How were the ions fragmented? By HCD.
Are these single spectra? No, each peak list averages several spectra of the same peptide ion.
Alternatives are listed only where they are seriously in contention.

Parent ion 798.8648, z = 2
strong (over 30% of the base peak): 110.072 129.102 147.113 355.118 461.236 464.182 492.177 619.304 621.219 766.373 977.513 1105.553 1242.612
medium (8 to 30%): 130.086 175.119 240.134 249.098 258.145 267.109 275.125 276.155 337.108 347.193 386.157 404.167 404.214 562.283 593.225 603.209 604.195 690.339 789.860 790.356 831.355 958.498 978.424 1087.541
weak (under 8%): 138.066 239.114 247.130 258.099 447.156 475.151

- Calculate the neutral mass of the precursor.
  Taking the proton mass 1.00728 off the m/z and then multiplying by 2 gives 1595.715 Da.

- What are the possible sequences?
  C[Carbamidomethyl]GHHEPIFGTGGAEK
P(correct): 0.99

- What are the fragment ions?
  immonium H at 110.072 | y1-18 at 129.102 | y1-17 at 130.086 | y1 at 147.113 | HE-28 internal at 239.114 | HH-28 internal at 247.130 | HE-18 internal at 249.098 | y2-18 at 258.145 | HE internal at 267.109 | HH internal at 275.125 | y2 at 276.155 | b3-18 at 337.108 | y3 at 347.193 | b3 at 355.118 | HHE-18 internal at 386.157 | HHE internal at 404.167 | y4 at 404.214 | y5 at 461.236 | a4 at 464.182 | b4 at 492.177 | y6 at 562.283 | a5 at 593.225 | b5-18 at 603.209 | y7 at 619.304 | b5 at 621.219 | y13^2 at 690.339 | y8 at 766.373 | prec-18^2 at 789.860 | prec-17^2 at 790.356 | b7 at 831.355 | y10-18 at 958.498 | b8 at 978.424 | y11-18 at 1087.541 | y11 at 1105.553 | y12 at 1242.612

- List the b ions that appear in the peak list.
  b3, b4, b5, b7 and b8.

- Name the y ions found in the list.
  y1, y2, y3, y4, y5, y6, y7, y8, y11, y12 and y13.

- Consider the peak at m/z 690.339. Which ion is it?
  m/z 690.339 is assigned as y13^2, that is, the last 13 residues (HHEPIFGTGGAEK), charge 2+.

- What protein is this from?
  Iron-sulfur cluster carrier protein (mrp, P0AF08), residues 286 to 300.